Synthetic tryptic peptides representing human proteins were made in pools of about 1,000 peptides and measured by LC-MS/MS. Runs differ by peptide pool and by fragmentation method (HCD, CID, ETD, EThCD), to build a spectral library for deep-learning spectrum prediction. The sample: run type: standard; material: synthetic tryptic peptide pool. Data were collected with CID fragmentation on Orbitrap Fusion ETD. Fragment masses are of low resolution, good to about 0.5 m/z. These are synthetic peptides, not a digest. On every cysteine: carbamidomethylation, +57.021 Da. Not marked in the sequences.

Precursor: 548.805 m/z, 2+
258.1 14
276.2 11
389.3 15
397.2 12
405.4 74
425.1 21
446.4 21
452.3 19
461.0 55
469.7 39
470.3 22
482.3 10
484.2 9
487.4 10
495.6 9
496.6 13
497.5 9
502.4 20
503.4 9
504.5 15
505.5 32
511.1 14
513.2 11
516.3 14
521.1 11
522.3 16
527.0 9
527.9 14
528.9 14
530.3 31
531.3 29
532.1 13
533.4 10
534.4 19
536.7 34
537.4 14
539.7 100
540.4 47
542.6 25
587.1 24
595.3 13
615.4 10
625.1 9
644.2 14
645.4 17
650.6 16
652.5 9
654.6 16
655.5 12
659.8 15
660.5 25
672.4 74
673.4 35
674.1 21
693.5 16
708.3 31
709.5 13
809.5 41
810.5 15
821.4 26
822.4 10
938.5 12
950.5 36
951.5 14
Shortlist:
1. SAEHGLLLEK | 99%
Elemental formula: C48H81N13O16
Calculated monoisotopic mass: 1095.5924 Da
Bond coverage: 9 of 9
Measured neutral mass: 1095.595 Da
Peptide ends: one end was not made by the enzyme
Stretches of unproven order: none
Labelled peaks:
258.1 14 y2-18
276.2 11 y2
389.3 15 y3
397.2 12 ?
405.4 74 y7^2+
425.1 21 b4
446.4 21 ?
452.3 19 ?
461.0 55 ?
469.7 39 y8^2+
470.3 22 ?
482.3 10 ?
484.2 9 y4-18
487.4 10 ?
495.6 9 ?
496.6 13 ?
497.5 9 ?
502.4 20 y4
503.4 9 ?
504.5 15 ?
505.5 32 y9^2+
511.1 14 ?
513.2 11 ?
516.3 14 ?
521.1 11 ?
522.3 16 ?
527.0 9 ?
527.9 14 ?
528.9 14 ?
530.3 31 ?
531.3 29 ?
532.1 13 ?
533.4 10 ?
534.4 19 ?
536.7 34 ?
537.4 14 ?
539.7 100 parent-18^2+
540.4 47 ?
542.6 25 ?
587.1 24 ?
595.3 13 b6
615.4 10 y5
625.1 9 ?
644.2 14 ?
645.4 17 ?
650.6 16 ?
652.5 9 ?
654.6 16 ?
655.5 12 ?
659.8 15 ?
660.5 25 ?
672.4 74 y6
673.4 35 y6 13C
674.1 21 ?
693.5 16 ?
708.3 31 b7
709.5 13 b7 13C
809.5 41 y7
810.5 15 y7 13C
821.4 26 b8
822.4 10 b8 13C
938.5 12 y8
950.5 36 b9
951.5 14 b9 13C